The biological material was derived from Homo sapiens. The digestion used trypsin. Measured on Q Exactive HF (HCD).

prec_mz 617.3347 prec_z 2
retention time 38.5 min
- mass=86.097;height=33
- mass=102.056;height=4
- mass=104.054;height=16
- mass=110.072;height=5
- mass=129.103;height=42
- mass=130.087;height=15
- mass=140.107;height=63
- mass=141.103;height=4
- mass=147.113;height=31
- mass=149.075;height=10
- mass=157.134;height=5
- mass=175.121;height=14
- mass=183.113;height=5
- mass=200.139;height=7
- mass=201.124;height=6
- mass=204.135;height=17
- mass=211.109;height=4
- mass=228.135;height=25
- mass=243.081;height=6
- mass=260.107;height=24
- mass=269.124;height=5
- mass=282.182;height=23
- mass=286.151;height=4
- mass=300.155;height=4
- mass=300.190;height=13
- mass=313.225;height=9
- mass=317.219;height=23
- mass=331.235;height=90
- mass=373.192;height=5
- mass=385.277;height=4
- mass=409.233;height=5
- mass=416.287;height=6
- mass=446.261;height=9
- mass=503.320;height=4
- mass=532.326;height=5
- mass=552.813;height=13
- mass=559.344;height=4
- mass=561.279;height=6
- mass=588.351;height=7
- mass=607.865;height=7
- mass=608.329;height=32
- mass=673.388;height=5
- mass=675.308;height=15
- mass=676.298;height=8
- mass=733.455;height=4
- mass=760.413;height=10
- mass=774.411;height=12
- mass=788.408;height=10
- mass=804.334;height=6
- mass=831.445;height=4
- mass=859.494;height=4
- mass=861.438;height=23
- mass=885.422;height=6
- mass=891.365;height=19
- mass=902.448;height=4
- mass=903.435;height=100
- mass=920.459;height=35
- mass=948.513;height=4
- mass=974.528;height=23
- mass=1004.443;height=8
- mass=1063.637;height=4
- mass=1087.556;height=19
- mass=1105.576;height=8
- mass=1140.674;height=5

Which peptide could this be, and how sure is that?
ERFQNLDK[+56.0262]K
Estimated confidence: fairly high

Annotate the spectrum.
y(1) = 147.113 | y(2) = 331.235 | y(3) = 446.261 | y(4) = 559.344 | y(5) = 673.388 | y(7) = 948.513 | y(8)++ = 552.813 | b(2) = 286.151 | b(4) = 561.279 | b(6) = 788.408 | b(7) = 903.435 | b(8) = 1087.556 | y(1)-H2O = 129.103 | y(1)-NH3 = 130.087 | y(2)-H2O = 313.225 | b(2)-NH3 = 269.124 | b(7)-H2O = 885.422 | a(1) = 102.056 | a(6) = 760.413 | precursor-H2O++ = 608.329 | internal NL-CO = 200.139 | internal NL = 228.135 | internal DK[+56.0262] = 300.155 | imm(L/I) = 86.097

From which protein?
Actin-related protein 2/3 complex subunit 1B (ARPC1B, O15143), residues 300 to 308.

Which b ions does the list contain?
b2, b4, b6, b7 and b8.

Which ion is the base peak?
The ion b(7) accounts for m/z 903.435: the first 7 residues (ERFQNLD), charge 1+.

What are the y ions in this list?
y1, y2, y3, y4, y5, y7 and y8.